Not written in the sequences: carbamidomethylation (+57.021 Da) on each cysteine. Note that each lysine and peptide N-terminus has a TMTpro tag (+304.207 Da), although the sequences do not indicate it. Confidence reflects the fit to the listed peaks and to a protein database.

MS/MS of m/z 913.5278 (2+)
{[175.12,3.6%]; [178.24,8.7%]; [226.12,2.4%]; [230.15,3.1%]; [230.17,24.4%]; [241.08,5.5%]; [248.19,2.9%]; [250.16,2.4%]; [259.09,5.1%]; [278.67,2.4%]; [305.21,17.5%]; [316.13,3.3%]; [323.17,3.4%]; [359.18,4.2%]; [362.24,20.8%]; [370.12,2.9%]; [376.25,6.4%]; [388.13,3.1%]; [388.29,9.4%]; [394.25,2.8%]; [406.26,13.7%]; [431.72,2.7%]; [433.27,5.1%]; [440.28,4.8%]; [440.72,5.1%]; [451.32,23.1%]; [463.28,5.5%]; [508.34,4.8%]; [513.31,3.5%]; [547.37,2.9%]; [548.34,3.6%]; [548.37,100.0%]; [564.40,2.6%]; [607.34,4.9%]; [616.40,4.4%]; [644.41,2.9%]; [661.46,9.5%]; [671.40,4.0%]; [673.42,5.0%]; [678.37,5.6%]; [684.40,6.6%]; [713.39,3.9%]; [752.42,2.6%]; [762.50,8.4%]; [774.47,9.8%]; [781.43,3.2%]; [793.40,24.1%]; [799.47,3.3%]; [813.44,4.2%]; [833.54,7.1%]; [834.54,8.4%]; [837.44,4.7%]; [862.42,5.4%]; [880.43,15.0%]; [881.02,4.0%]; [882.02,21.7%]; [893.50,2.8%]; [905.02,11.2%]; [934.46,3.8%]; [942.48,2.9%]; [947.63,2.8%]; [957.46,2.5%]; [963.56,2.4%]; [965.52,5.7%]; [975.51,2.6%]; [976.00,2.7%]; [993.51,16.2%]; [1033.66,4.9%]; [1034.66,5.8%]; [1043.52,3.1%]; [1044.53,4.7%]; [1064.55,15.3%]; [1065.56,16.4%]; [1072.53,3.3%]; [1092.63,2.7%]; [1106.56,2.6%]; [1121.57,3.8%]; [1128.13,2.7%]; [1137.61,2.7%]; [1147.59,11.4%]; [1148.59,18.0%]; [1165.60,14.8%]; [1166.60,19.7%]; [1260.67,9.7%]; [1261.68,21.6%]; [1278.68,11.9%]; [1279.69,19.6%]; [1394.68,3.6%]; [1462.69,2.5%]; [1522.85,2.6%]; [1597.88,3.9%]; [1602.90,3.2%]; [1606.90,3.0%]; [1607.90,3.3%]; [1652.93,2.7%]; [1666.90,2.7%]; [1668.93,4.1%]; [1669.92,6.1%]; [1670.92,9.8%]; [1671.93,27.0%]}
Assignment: GTGSADSIATLPK
Probability correct: 99%
Monoisotopic mass: 1825.0442 Da
Matched intensity: 49%
Bonds covered: 11 of 12
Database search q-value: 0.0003
Protein: DNA excision repair protein ERCC-6-like (ERCC6L, Q2NKX8)
Neutral mass: 1825.041 Da
Order not shown by the fragments: G3-S4
Annotation: y2 at 548.37, b6 at 793.40, y1 at 451.32, b1 at 362.24, b10 M+1 at 1166.60, cleaved tag at 305.21, b9 M+1 at 1065.56, b8 at 993.51, b9 at 1064.55, b7 at 880.43, b10 at 1165.60, b11 at 1278.68, b10-18 at 1147.59, parent-17^2 at 905.02, b11-18 at 1260.67, y3 at 661.46, y4 at 762.50, y5 at 833.54, y7 M+1 at 1034.66, a8 at 965.52, b5 at 678.37, b2 at 463.28, b7-18 at 862.42, b4 at 607.34, y7 at 1033.66, a10 at 1137.61, b8-18 at 975.51

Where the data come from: The specimen is from Homo sapiens. The study asks how threonine and the tRNA t6A-modifying enzyme YRDC support elevated translation in glioblastoma stem cells. Proteomes of patient-derived glioblastoma stem cells grown in control or threonine-altered medium were compared using multiplexed TMTpro labelling. Experimental condition: strain: GSC456; material: glioblastoma stem cells; health: glioblastoma; fraction: 04. Proteolysis: trypsin. Peptides were fragmented with HCD and the spectra were recorded on Orbitrap Fusion Lumos.